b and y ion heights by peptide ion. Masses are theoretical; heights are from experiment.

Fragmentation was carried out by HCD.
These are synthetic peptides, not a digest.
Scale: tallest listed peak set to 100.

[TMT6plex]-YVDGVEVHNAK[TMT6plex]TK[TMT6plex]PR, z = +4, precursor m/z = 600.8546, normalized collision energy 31
peak 175.119 16 "y1" / peak 272.172 7 "y2" / peak 393.234 8 "b1" / peak 424.943 5 "y7^3" / peak 470.630 53 "y8^3" / peak 492.302 6 "b2" / peak 503.652 97 "y9^3" / peak 544.371 6 "y5^2" /
peak 546.667 29 "y10^3" / peak 557.647 11 "b11^3" / peak 564.798 16 "b8^2" / peak 579.890 18 "y6^2" / peak 591.330 4 "b12^3" / peak 598.697 100 "y12^3" / peak 607.329 44 "b3" / peak 621.819 11 "b9^2" /
peak 636.911 70 "y7^2" / peak 637.039 12 "y13^3" / peak 664.350 35 "b4" / peak 670.062 19 "y14^3" / peak 705.441 75 "y8^2" / peak 710.416 13 "b13^3" / peak 742.766 16 "b14^3" / peak 754.975 24 "y9^2" /
peak 763.419 23 "b5" / peak 819.496 23 "y10^2" / peak 892.461 45 "b6" / peak 991.530 14 "b7"

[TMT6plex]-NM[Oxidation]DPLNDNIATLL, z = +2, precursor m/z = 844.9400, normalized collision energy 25
peak 245.186 37 "y2" / peak 346.234 16 "y3" / peak 417.271 16 "y4" / peak 491.249 5 "b2" / peak 606.275 84 "b3" / peak 703.328 5 "b4" / peak 816.412 74 "b5" / peak 930.455 42 "b6" /
peak 1045.482 26 "b7" / peak 1159.525 100 "b8" / peak 1272.609 63 "b9" / peak 1343.646 47 "b10" / peak 1444.694 5 "b11"

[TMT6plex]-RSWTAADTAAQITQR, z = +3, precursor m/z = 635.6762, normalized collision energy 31
peak 175.119 15 "y1" / peak 303.178 4 "y2" / peak 380.719 7 "b4^2" / peak 404.225 19 "y3" / peak 416.237 11 "b5^2" / peak 451.756 11 "b6^2" / peak 509.269 100 "b7^2" / peak 517.309 19 "y4" /
peak 537.781 7 "y10^2" / peak 559.793 26 "b8^2" / peak 595.312 26 "b9^2" / peak 630.830 19 "b10^2" / peak 645.368 26 "y5" / peak 694.860 19 "b11^2" / peak 716.405 33 "y6" / peak 787.442 19 "y7" /
peak 888.490 26 "y8" / peak 1003.517 7 "y9" / peak 1017.531 4 "b7" / peak 1074.554 4 "y10"

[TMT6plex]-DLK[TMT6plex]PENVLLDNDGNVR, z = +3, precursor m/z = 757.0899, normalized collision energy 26
peak 175.119 17 "y1" / peak 274.187 3 "y2" / peak 345.197 20 "b1" / peak 408.273 61 "b3^2" / peak 445.252 100 "y4" / peak 451.720 1 "y8^2" / peak 456.800 3 "b4^2" / peak 458.281 6 "b2" /
peak 521.321 43 "b5^2" / peak 560.279 3 "y5" / peak 578.342 34 "b6^2" / peak 627.877 73 "b7^2" / peak 674.322 51 "y6" / peak 684.419 72 "b8^2" / peak 727.865 4 "y13^2" / peak 740.961 36 "b9^2" /
peak 789.349 19 "y7" / peak 798.474 72 "b10^2" / peak 815.539 7 "b3" / peak 855.496 4 "b11^2" / peak 902.433 19 "y8" / peak 906.494 5 "y14^2" / peak 913.009 58 "b12^2" / peak 941.520 3 "b13^2" /
peak 963.036 11 "y15^2" / peak 998.541 8 "b14^2" / peak 1015.517 16 "y9" / peak 1048.075 9 "b15^2" / peak 1114.585 3 "y10" / peak 1228.628 7 "y11" / peak 1454.723 9 "y13"

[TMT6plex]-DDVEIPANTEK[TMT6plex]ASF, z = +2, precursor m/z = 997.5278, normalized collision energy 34
peak 345.197 15 "b1" / peak 460.224 60 "b2" / peak 559.292 21 "b3" / peak 681.413 15 "y4" / peak 688.335 100 "b4" / peak 801.419 46 "b5" / peak 810.456 5 "y5" / peak 835.954 13 "b11^2" /
peak 871.472 10 "b12^2" / peak 898.472 2 "b6" / peak 911.504 5 "y6" / peak 914.988 5 "b13^2" / peak 969.509 3 "b7" / peak 1025.547 5 "y7" / peak 1083.552 2 "b8" / peak 1096.584 3 "y8" /
peak 1184.600 1 "b9" / peak 1193.636 44 "y9" / peak 1306.720 5 "y10" / peak 1313.642 2 "b10" / peak 1435.763 3 "y11" / peak 1534.831 3 "y12" / peak 1649.858 1 "y13"

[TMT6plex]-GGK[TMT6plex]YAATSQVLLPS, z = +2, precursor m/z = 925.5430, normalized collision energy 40
peak 203.103 24 "y2" / peak 316.187 2 "y3" / peak 554.332 18 "b7^2" / peak 597.848 31 "b8^2" / peak 661.877 100 "b9^2" / peak 701.471 3 "b3" / peak 711.411 25 "b10^2" / peak 767.953 3 "b11^2" /
peak 864.534 3 "b4" / peak 935.571 4 "b5" / peak 1006.609 3 "b6" / peak 1107.656 2 "b7" / peak 1194.688 3 "b8" / peak 1322.747 3 "b9" / peak 1421.815 2 "b10"

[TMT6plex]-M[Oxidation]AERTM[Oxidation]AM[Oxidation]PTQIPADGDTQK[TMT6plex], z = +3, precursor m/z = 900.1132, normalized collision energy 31
peak 376.276 10 "y1" / peak 504.334 7 "y2" / peak 530.777 34 "y8^2" / peak 600.275 3 "b8^2" / peak 605.382 28 "y3" / peak 763.354 10 "b11^2" / peak 777.430 34 "y5" / peak 819.896 14 "b12^2" /
peak 892.457 14 "y6" / peak 963.494 7 "y7" / peak 1060.547 100 "y8" / peak 1173.631 7 "y9"

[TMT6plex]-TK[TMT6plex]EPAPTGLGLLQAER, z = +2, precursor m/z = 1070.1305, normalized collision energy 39
peak 175.119 45 "y1" / peak 304.162 4 "y2" / peak 331.218 17 "b1" / peak 375.199 9 "y3" / peak 503.257 8 "y4" / peak 616.341 8 "y5" / peak 620.869 29 "b8^2" / peak 677.411 19 "b9^2" /
peak 688.476 32 "b2" / peak 705.922 60 "b10^2" / peak 729.425 5 "y6" / peak 762.464 17 "b11^2" / peak 786.447 12 "y7" / peak 817.518 46 "b3" / peak 819.006 5 "b12^2" / peak 883.035 3 "b13^2" /
peak 899.531 6 "y8" / peak 905.025 4 "y15^2" / peak 914.571 11 "b4" / peak 918.553 1 "b14^2" / peak 956.552 14 "y9" / peak 985.608 24 "b5" / peak 1057.600 4 "y10" / peak 1154.653 34 "y11" /
peak 1183.709 3 "b7" / peak 1225.690 8 "y12" / peak 1240.730 6 "b8" / peak 1322.743 100 "y13" / peak 1353.814 4 "b9" / peak 1410.836 7 "b10" / peak 1451.785 12 "y14" / peak 1523.920 4 "b11" /
peak 1637.004 2 "b12" / peak 1765.062 1 "b13" / peak 1809.043 6 "y15" / peak 1965.142 10 "b15"